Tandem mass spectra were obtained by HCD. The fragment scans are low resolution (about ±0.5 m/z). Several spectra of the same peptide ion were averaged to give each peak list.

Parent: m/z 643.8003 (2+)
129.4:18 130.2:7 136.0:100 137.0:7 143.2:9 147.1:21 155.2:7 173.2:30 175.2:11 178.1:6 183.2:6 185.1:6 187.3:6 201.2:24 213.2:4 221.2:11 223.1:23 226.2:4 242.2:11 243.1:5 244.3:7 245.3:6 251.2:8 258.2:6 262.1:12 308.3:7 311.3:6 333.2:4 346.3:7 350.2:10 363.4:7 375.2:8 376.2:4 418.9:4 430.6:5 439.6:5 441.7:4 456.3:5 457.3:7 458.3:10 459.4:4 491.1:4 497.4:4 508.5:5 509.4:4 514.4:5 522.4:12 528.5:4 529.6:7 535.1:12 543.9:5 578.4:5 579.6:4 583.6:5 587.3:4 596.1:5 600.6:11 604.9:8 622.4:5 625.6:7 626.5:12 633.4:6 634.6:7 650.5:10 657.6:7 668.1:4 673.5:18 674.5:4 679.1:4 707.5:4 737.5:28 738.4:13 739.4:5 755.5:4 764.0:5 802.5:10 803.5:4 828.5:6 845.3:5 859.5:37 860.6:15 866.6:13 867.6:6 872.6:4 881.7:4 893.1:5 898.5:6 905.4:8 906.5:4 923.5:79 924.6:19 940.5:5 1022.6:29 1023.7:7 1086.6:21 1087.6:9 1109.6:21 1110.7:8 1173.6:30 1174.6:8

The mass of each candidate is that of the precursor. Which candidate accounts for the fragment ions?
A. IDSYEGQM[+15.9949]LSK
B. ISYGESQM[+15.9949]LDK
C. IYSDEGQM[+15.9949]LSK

B (ISYGESQM[+15.9949]LDK). Matching the b and y ions to the spectrum gives 8 for A, 13 for B and 8 for C.

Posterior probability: 0.99
Peak annotations: immonium Y (136.0); y1 (147.1); a2 (173.2); b2-H2O (183.2); b2 (201.2); y2-H2O (244.3); y2 (262.1); b3-H2O (346.3); y3 (375.2); y4 (522.4); y9++ (543.9); y5-NH3 (633.4); y5 (650.5); y6 (737.5); y6 iso1 (738.4); y7 (866.6); y7 iso1 (867.6); y8-H2O (905.4); y8 (923.5); y8 iso1 (924.6); y9 (1086.6); y9 iso1 (1087.6); y10 (1173.6); y10 iso1 (1174.6)